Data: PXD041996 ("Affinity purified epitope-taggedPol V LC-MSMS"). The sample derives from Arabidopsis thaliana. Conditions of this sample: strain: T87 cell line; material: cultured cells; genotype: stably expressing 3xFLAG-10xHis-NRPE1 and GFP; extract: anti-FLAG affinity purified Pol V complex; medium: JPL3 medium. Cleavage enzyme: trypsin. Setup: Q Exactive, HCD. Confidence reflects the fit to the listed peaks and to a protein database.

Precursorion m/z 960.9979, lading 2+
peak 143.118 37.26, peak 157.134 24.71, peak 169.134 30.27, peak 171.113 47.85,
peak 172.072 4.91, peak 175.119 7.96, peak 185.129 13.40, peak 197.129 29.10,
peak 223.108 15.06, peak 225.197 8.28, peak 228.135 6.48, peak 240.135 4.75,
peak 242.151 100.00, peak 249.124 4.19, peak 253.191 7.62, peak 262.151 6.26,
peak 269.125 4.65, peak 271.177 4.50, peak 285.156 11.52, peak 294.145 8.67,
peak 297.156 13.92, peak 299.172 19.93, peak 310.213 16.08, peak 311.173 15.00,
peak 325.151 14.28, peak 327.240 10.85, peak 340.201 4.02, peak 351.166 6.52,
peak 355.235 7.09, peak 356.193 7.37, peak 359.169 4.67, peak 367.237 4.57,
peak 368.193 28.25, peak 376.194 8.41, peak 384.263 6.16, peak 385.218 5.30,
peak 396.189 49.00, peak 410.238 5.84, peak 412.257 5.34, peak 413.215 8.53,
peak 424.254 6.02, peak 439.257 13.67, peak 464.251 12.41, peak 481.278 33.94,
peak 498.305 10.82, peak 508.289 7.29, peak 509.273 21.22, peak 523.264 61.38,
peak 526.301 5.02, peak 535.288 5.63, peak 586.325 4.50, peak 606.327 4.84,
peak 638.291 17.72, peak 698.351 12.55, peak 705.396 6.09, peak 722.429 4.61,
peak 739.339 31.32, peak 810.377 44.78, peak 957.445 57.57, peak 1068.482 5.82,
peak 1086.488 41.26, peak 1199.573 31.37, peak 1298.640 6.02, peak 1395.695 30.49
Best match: GIAIGNPVLEFATDFNSR
Probability correct: 0.99
Molecular formula: C86H133N23O27
Cleavages seen: 16 of 17
Observed mass: 1919.981 Da
Residues the ladder does not order: G1-I2
Marked peaks: 143.118 a2; 157.134 IA-CO internal; 169.134 PV-CO internal; 171.113 b2; 172.072 GN internal; 175.119 y1; 185.129 IA internal; 197.129 PV internal; 242.151 b3; 262.151 y2; 269.125 GNP internal; 285.156 IGN internal; 310.213 PVL internal; 311.173 NPV internal; 327.240 a4; 355.235 b4; 356.193 AIGN internal; 359.169 y3-NH3; 368.193 GNPV internal; 376.194 y3; 384.263 a5; 412.257 b5; 424.254 NPVL internal; 439.257 PVLE internal; 498.305 a6; 508.289 b6-H2O; 509.273 b6-NH3; 523.264 y4; 526.301 b6; 586.325 PVLEF internal; 606.327 b7-NH3; 638.291 y5; 698.351 y12++; 705.396 b8-NH3; 722.429 b8; 739.339 y6; 810.377 y7; 957.445 y8; 1068.482 y9-H2O; 1086.488 y9; 1199.573 y10; 1298.640 y11; 1395.695 y12